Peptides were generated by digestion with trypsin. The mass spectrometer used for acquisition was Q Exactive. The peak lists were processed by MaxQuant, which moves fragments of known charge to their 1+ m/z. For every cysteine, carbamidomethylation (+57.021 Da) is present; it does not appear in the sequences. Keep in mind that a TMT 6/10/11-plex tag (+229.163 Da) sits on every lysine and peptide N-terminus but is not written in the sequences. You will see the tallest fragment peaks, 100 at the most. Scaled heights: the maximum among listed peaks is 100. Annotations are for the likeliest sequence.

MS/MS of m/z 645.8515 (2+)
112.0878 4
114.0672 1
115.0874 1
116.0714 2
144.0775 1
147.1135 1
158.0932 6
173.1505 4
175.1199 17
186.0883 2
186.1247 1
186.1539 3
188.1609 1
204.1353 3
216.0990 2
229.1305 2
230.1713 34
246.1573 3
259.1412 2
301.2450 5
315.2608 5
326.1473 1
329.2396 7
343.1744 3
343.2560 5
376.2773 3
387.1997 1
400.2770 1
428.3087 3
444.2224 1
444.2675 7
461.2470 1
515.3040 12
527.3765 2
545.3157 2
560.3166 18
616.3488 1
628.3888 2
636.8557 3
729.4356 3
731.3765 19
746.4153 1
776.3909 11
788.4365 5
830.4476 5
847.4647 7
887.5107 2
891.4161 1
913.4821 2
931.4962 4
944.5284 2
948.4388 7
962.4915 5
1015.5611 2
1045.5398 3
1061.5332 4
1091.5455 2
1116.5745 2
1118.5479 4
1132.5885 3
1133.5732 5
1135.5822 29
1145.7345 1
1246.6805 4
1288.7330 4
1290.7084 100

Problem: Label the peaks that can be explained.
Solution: {"y1+": 175.1199, "y2+": 246.1573, "y4+": 461.2470, "y5+": 560.3166, "y7+": 776.3909, "y8+": 891.4161, "y9+": 948.4388, "b1+": 343.2560, "b2+": 400.2770, "b3+": 515.3040, "b4+": 616.3488, "b5+": 731.3765, "b6+": 830.4476, "b7+": 931.4962, "b8+": 1045.5398, "b9+": 1116.5745, "y1-NH3+": 158.0932, "y2-NH3+": 229.1305, "y3-NH3+": 343.1744, "y4-NH3+": 444.2224, "b7-H2O+": 913.4821, "a1+": 315.2608, "imm(R-NH3)": 112.0878, "whole tag": 230.1713}

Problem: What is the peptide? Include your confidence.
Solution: LGDTDVTNAR, 0.90

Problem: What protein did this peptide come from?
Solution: Probable periplasmic serine endoprotease DegP-like (H16_A2560, Q0K8M8), residues 447 to 456.

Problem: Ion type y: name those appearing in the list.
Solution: y1, y2, y4, y5, y7, y8 and y9.

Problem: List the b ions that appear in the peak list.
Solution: b1, b2, b3, b4, b5, b6, b7, b8 and b9.